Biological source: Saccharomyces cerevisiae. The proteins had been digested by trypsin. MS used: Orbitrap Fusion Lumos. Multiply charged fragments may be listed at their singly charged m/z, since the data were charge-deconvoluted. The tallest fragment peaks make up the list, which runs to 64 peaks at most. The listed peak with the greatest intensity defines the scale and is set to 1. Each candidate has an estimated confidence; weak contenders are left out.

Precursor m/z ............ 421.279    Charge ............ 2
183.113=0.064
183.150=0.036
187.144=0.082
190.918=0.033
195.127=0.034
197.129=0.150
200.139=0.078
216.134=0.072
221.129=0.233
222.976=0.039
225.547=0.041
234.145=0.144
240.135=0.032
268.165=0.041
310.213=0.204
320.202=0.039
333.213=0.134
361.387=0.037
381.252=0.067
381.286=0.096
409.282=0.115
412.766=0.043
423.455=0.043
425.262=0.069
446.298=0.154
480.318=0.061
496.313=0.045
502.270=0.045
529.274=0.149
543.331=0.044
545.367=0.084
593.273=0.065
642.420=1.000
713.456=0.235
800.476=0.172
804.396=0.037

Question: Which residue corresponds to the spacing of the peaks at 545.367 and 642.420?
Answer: Observed difference: 97.053. Matching residue: proline (P). Residue mass: 97.053.

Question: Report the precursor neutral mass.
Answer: 840.543 Da, the result of (m/z minus 1.00728) times 2.

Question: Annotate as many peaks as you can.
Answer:
ion	m/z
y2+	234.145
y3+	333.213
y4+	446.298
y5+	545.367
y6+	642.420
y7+	713.456
b2+	200.139
y2-H2O+	216.134
b2-NH3+	183.113
p-NH3++	412.766
int(PV)	197.129
int(APV)	268.165
int(PVL)	310.213
int(APVL)	381.252
int(PVLV)	409.282
int(PVLVS)	496.313

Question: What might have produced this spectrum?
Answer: KAPVLVSK - secure

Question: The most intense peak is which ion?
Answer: The ion observed at m/z 642.420 is y6+. It represents the last 6 residues (PVLVSK), charge 1+.